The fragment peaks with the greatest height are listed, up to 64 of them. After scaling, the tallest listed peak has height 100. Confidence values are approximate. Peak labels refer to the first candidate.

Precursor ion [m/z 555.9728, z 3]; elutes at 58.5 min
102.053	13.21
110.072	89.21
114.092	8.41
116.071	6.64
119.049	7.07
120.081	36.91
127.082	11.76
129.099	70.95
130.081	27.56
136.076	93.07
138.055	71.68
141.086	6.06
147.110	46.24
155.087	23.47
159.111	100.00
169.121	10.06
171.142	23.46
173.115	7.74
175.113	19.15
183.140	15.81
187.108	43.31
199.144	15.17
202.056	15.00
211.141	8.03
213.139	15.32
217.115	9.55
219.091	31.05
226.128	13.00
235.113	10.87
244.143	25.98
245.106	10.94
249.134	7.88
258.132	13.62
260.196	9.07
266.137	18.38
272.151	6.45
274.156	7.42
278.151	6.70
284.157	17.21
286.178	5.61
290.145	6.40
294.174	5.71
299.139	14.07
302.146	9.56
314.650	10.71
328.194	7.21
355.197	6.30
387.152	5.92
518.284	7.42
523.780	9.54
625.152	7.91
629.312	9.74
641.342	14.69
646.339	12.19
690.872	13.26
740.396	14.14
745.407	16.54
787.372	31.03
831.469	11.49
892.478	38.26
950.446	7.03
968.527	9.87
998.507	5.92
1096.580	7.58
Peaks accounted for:
- 147.110: y1
- 831.469: y7
- 968.527: y8
- 1096.580: y10
- 641.342: y12 2+
- 690.872: y13 2+
- 740.396: y14 2+
- 187.108: b2
- 286.178: b3
- 518.284: b11 2+
- 159.111: a2
- 110.072: H immonium
- 136.076: Y immonium
Candidate peptides: {"SVVVNAGAHSLYLAHK": 0.99}
Mods: none
Formula: C75H120N22O21
Explained intensity: 36%
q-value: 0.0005
Protein's organism: Campylobacter jejuni
Order taken from the database: S1-V2, N5-A6, G7-A8, S10-L11, Y12-H15

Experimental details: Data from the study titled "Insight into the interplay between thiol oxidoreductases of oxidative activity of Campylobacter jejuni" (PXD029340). The biological material was derived from Campylobacter jejuni subsp. jejuni 81116. Conditions of this sample: strain: 81116; genome: CP000814; material: cells; extract: periplasmic proteins (osmotic shock, TCA precipitation); medium: BHI with 5% fetal bovine serum; time: 16-18 h; setting: microaerobic, 37 °C. Proteins were proteolysed with trypsin. MS used: Q Exactive.